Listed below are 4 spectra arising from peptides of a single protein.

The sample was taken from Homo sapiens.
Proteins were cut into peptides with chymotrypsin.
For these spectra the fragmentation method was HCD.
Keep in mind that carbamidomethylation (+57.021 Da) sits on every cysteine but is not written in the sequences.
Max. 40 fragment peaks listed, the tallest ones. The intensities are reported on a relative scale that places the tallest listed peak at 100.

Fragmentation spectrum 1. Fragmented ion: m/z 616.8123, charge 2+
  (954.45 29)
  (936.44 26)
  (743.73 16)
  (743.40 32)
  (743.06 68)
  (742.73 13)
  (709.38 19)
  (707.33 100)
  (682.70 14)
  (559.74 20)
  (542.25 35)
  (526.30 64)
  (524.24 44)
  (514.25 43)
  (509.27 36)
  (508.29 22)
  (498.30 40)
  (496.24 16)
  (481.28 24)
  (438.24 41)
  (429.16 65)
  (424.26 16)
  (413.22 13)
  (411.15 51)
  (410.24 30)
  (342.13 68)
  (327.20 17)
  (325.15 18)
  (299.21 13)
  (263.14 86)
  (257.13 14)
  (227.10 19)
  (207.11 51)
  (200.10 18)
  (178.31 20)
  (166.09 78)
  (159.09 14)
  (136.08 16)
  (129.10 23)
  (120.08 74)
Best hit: AQGVGIPEDSIF, probability 99%
Labelled peaks:
| m/z | ion |
|---|---|
| 166.09 | y(1) |
| 707.33 | y(6) |
| 200.10 | b(2) |
| 257.13 | b(3) |
| 413.22 | b(5) |
| 526.30 | b(6) |
| 954.45 | b(10) |
| 508.29 | b(6)-18 |
| 509.27 | b(6)-17 |
| 936.44 | b(10)-18 |
| 498.30 | a(6) |
| 327.20 | internal GVGI |
| 342.13 | internal PED |
| 429.16 | internal PEDS |
| 542.25 | internal PEDSI |
| 120.08 | immonium F |

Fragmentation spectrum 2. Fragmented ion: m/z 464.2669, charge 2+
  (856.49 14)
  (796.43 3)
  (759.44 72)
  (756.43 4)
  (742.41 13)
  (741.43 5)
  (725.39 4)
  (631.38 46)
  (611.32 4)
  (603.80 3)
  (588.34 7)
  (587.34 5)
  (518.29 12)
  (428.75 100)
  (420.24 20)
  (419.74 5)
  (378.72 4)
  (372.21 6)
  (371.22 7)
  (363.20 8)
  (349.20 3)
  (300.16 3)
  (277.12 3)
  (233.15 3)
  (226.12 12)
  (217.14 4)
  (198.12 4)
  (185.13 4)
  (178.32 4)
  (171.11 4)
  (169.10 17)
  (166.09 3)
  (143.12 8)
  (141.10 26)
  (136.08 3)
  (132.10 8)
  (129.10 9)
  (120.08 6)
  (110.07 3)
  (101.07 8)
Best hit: APQLRETL, probability 99%
Labelled peaks:
| m/z | ion |
|---|---|
| 132.10 | y(1) |
| 233.15 | y(2) |
| 518.29 | y(4) |
| 631.38 | y(5) |
| 759.44 | y(6) |
| 856.49 | y(7) |
| 428.75 | y(7)^2+ |
| 169.10 | b(2) |
| 796.43 | b(7) |
| 741.43 | y(6)-18 |
| 742.41 | y(6)-17 |
| 371.22 | y(6)-18^2+ |
| 419.74 | y(7)-18^2+ |
| 420.24 | y(7)-17^2+ |
| 141.10 | a(2) |
| 198.12 | internal PQ-28 |
| 226.12 | internal PQ |
| 725.39 | internal PQLRET |
| 101.07 | immonium Q |

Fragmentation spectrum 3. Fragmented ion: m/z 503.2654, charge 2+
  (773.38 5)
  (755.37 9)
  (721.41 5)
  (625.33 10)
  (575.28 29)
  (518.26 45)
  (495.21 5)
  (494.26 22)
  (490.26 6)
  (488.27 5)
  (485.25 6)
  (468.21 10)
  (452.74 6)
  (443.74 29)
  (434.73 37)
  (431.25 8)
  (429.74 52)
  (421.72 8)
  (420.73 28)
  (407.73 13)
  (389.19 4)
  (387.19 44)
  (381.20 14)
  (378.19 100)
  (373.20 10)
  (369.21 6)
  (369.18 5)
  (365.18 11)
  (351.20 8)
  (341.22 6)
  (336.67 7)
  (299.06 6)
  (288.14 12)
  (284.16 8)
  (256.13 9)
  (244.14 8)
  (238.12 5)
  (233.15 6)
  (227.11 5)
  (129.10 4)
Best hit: SRHHGPTIT, probability 99%
Labelled peaks:
| m/z | ion |
|---|---|
| 233.15 | y(2) |
| 431.25 | y(4) |
| 488.27 | y(5) |
| 625.33 | y(6) |
| 244.14 | b(2) |
| 381.20 | b(3) |
| 518.26 | b(4) |
| 575.28 | b(5) |
| 288.14 | b(5)^2+ |
| 336.67 | b(6)^2+ |
| 773.38 | b(7) |
| 387.19 | b(7)^2+ |
| 443.74 | b(8)^2+ |
| 227.11 | b(2)-17 |
| 755.37 | b(7)-18 |
| 378.19 | b(7)-18^2+ |
| 434.73 | b(8)-18^2+ |
| 490.26 | a(4) |
| 494.26 | prec-18^2+ |
| 238.12 | internal GPT-18 |
| 256.13 | internal GPT |
| 369.21 | internal GPTI |

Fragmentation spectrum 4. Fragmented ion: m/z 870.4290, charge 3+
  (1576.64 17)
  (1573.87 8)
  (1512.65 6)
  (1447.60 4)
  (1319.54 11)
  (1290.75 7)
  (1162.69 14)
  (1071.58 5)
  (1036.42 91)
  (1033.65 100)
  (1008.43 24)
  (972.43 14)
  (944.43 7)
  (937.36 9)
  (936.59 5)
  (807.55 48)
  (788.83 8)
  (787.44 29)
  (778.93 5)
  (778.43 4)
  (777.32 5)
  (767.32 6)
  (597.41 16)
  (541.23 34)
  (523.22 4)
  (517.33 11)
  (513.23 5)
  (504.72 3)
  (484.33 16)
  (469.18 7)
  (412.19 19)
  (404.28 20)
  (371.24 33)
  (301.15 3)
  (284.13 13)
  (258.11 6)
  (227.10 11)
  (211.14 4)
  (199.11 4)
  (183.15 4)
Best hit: TM[+15.9949]ADRGECVPGEQEPEPILIPRV, probability 99%
Labelled peaks:
| m/z | ion |
|---|---|
| 371.24 | y(3) |
| 484.33 | y(4) |
| 597.41 | y(5) |
| 807.55 | y(7) |
| 404.28 | y(7)^2+ |
| 936.59 | y(8) |
| 1033.65 | y(9) |
| 517.33 | y(9)^2+ |
| 1162.69 | y(10) |
| 1290.75 | y(11) |
| 1573.87 | y(14) |
| 787.44 | y(14)^2+ |
| 777.32 | b(7) |
| 937.36 | b(8) |
| 469.18 | b(8)^2+ |
| 1036.42 | b(9) |
| 1319.54 | b(12) |
| 1447.60 | b(13) |
| 1576.64 | b(14) |
| 788.83 | b(14)^2+ |
| 778.43 | y(14)-18^2+ |
| 778.93 | y(14)-17^2+ |
| 972.43 | b(9)-64 |
| 1512.65 | b(14)-64 |
| 1008.43 | a(9) |
| 183.15 | internal PI-28 |
| 199.11 | internal EP-28 |
| 211.14 | internal PI |
| 227.10 | internal EP |
| 258.11 | internal EQ |
| 284.13 | internal PGE |
| 412.19 | internal PGEQ |
| 541.23 | internal PGEQE |

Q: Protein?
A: Protein AMBP (AMBP, P02760).

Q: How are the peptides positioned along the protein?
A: SRHHGPTIT (139-147), APQLRETL (154-161), AQGVGIPEDSIF (169-180), TMADRGECVPGEQEPEPILIPRV (181-203).

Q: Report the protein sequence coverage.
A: 15% of the sequence (52 out of 352 residues).